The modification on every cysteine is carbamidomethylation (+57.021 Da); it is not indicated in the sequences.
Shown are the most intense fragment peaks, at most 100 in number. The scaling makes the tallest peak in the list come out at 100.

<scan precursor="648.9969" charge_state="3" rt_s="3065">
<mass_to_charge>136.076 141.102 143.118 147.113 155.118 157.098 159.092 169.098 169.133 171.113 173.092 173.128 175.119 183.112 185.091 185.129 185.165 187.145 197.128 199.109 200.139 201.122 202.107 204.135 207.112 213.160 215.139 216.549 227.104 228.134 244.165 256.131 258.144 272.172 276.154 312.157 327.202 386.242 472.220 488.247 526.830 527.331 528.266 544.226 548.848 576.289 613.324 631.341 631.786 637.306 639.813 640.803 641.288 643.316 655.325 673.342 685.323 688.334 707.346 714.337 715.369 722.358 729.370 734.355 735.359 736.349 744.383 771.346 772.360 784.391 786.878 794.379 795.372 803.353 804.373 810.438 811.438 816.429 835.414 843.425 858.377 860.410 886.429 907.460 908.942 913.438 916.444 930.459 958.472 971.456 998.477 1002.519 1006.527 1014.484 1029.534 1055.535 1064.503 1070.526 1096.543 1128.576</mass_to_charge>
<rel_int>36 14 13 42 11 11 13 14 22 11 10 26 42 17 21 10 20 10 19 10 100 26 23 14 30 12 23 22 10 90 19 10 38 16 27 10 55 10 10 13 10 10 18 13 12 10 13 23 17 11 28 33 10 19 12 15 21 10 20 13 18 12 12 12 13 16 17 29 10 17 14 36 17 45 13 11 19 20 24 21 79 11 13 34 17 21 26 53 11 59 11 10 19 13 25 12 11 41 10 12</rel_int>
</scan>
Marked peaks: 147.113 y1, 276.154 y2, 715.369 y6, 816.429 y7, 930.459 y8, 1029.534 y9, 786.878 y14(2+), 843.425 y15(2+), 908.942 y16(2+), 488.247 b4, 688.334 b6, 803.353 b7, 916.444 b8, 729.370 b13(2+), 835.414 b15(2+), 258.144 y2-18, 913.438 y8-17, 685.323 y12-17(2+), 998.477 b9-17, 643.316 p-17(3+), 327.202 internal-IVN
Likeliest peptide: KMLDAEDIVNTARPDEK [high]
Chemical formula: C81H137N23O30S | Matched intensity: 25% | Backbone bonds with an ion: 13 of 16 | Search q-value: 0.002 | Measured neutral mass: 1943.969 Da | Peptide ends: one end was not made by the enzyme | Stretches of unproven order: A5-E6, A12-R13, P14-D15

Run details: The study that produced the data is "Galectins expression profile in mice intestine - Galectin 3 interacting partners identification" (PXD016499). Sampled organism(s): Mus musculus. The sample: strain: C57BL/6; material: jejunum enterocytes. Digested with trypsin. Method used for fragmentation: HCD.